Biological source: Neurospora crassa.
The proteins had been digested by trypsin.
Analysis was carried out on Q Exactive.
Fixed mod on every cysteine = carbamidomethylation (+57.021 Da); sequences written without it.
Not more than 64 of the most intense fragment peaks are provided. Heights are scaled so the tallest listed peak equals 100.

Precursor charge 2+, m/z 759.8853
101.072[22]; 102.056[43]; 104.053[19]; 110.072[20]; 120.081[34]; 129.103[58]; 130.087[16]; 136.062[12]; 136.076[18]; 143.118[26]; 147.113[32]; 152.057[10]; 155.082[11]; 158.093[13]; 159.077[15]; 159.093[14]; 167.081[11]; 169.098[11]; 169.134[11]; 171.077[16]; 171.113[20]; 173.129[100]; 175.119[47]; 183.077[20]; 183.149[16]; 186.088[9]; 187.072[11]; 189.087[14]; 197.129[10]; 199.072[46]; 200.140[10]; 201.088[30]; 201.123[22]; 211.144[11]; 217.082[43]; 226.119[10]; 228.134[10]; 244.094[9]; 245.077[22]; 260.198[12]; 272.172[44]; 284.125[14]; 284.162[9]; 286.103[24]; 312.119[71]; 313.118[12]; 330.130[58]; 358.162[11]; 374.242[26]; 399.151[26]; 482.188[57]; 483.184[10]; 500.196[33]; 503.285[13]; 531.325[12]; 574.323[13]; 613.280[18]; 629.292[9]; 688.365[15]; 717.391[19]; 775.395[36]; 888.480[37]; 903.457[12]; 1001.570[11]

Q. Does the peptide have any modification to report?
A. The answer is yes: acetylation on the N-terminus.

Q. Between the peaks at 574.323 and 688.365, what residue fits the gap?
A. Gap: 114.042 | Match: asparagine (N) | Residue mass: 114.043

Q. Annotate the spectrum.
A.
y1 +K	147.113
y2 +L	260.198
y3 +N	374.242
y4 +E	503.285
y5 +A	574.323
y6 +N	688.365
y7 +S	775.395
y8 +L	888.480
y9 +I	1001.570
b2 +(+42.01)-AS	201.088
b3 +E	330.130
y1-H2O	129.103
y1-NH3	130.087
b2-H2O	183.077
b3-H2O	312.119
b4-H2O	399.151
b5-H2O	500.196
b6-H2O	613.280
E immonium	102.056

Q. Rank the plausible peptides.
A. (+42.01)-ASESTILSNAENLK
Match probability: 99%

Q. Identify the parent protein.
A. Glutamine synthetase (gln-1, Q86ZF9), residues 2 to 15.